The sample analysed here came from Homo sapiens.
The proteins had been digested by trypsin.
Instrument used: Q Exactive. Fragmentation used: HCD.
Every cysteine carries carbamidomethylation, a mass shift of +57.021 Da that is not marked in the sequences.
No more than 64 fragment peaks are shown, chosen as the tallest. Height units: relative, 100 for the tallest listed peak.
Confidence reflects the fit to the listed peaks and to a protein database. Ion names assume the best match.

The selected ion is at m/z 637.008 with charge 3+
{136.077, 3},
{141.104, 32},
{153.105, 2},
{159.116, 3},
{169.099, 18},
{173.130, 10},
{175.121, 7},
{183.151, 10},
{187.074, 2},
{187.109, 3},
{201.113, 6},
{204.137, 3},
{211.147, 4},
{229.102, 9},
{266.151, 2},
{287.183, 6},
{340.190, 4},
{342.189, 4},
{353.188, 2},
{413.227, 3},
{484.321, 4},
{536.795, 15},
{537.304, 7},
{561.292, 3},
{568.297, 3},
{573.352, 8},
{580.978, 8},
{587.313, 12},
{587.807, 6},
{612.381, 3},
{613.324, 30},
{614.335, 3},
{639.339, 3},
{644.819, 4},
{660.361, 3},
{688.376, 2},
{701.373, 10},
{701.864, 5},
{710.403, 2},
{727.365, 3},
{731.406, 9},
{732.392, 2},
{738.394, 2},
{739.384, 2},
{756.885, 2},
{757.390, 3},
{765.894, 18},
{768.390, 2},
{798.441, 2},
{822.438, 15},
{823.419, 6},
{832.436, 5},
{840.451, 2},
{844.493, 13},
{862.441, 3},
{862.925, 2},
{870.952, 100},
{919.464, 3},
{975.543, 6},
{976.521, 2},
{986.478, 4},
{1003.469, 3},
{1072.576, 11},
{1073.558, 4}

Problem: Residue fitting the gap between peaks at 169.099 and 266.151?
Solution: Measured gap 97.052 versus residue mass 97.053: a match to proline (P).

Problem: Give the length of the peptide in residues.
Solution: It contains 16 residues.

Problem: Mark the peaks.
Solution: [(175.12, "y(1)"), (573.35, "y(4)"), (287.18, "y(4)(2+)"), (688.38, "y(5)"), (587.31, "y(9)(2+)"), (644.82, "y(10)(2+)"), (701.37, "y(11)(2+)"), (765.89, "y(12)(2+)"), (822.44, "y(13)(2+)"), (870.95, "y(14)(2+)"), (580.98, "y(14)(3+)"), (919.46, "y(15)(2+)"), (613.32, "y(15)(3+)"), (169.10, "b(2)"), (266.15, "b(3)"), (986.48, "y(7)-NH3"), (756.89, "y(12)-H2O(2+)"), (757.39, "y(12)-NH3(2+)"), (862.44, "y(14)-NH3(2+)"), (141.10, "a(2)"), (183.15, "internal PI-CO"), (187.07, "internal DA"), (211.15, "internal PI"), (340.19, "internal PIE"), (639.34, "internal PIELDA")]

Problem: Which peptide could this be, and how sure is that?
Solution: APPIELDAVWEDIRER - 0.99